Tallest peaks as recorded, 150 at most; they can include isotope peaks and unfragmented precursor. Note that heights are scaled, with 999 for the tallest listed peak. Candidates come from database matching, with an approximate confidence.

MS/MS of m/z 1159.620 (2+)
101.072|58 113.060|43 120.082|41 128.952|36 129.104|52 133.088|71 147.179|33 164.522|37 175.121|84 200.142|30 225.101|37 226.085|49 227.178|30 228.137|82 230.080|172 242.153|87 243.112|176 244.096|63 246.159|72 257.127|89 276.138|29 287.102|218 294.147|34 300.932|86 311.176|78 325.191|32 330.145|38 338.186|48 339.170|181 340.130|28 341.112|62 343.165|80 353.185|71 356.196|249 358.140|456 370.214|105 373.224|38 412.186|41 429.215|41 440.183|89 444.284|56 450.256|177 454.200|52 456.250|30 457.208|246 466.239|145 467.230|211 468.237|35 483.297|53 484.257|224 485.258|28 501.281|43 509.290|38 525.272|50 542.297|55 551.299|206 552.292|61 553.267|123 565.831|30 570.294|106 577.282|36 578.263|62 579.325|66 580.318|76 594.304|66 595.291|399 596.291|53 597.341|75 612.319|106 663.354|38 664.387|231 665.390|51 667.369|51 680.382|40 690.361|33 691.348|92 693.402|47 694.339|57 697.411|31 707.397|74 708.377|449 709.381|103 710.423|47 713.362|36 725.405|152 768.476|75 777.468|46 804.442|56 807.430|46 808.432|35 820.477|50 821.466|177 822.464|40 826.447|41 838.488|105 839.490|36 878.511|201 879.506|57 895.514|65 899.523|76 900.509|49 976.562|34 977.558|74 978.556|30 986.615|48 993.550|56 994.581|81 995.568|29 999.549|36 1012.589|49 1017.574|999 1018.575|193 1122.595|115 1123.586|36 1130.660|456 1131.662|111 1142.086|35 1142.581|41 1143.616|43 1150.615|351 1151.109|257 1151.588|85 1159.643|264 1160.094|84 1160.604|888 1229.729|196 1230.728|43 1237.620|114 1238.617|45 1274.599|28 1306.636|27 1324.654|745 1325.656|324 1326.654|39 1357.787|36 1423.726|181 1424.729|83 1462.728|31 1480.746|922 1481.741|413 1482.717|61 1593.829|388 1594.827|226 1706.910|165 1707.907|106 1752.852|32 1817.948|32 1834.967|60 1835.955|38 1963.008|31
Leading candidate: QNLQQLLGVSDEDTILTGFAR, 0.99
Modifications: none
Chemical formula: C100H164N28O35
Theoretical neutral mass: 2317.1914 Da
Share of listed intensity explained: 55%
Neutral mass: 2317.225 Da
Order not shown by the fragments: Q1-N2, G18-F19
Identified fragments:
- y1, 175.121
- y2, 246.159
- y4, 450.256
- y5, 551.299
- y6, 664.387
- y7, 777.468
- y8, 878.511
- y9, 993.550
- y10, 1122.595
- y11, 1237.620
- y12, 1324.654
- y13, 1423.726
- y14, 1480.746
- y15, 1593.829
- y16, 1706.910
- y17, 1834.967
- b2, 243.112
- b3, 356.196
- b4, 484.257
- b5, 612.319
- b6, 725.405
- b7, 838.488
- b8, 895.514
- b9, 994.581
- y12-H2O, 1306.636
- y14-H2O, 1462.728
- y17-NH3, 1817.948
- b2-H2O, 225.101
- b2-NH3, 226.085
- b3-H2O, 338.186
- b3-NH3, 339.170
- b4-NH3, 467.230
- b5-H2O, 594.304
- b5-NH3, 595.291
- b6-H2O, 707.397
- b6-NH3, 708.377
- b7-H2O, 820.477
- b7-NH3, 821.466
- b9-H2O, 976.562
- b9-NH3, 977.558
- a1, 101.072
- a6, 697.411
- precursor-H2O++, 1150.615
- internal NL-CO, 200.142
- internal LL, 227.178
- internal NL, 228.137
- internal LQ, 242.153
- internal QQ, 257.127
- internal GFA, 276.138
- internal LQQ, 370.214
- internal LQQL, 483.297
- Imm-F, 120.082
- b4-NH3 iso1, 468.237
- b4 iso1, 485.258
- b5-NH3 iso1, 596.291
- y6 iso1, 665.390
- b6-NH3 iso1, 709.381
- b7-NH3 iso1, 822.464
- b7 iso1, 839.490
- b9-NH3 iso1, 978.556
- precursor-H2O++ iso1, 1151.109
- y11 iso1, 1238.617
- y12 iso1, 1325.656
- y12 iso2, 1326.654
- y13 iso1, 1424.729
- y14 iso1, 1481.741
- y15 iso1, 1594.827
- y16 iso1, 1707.907
- y17 iso1, 1835.955

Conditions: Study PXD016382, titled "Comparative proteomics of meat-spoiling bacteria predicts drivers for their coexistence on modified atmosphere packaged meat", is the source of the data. The sample: material: bacterial cells; medium: meat simulation medium; time: exponential growth phase. Enzyme: trypsin. The mass spectrometer used was Q Exactive HF-X, with HCD as the fragmentation method.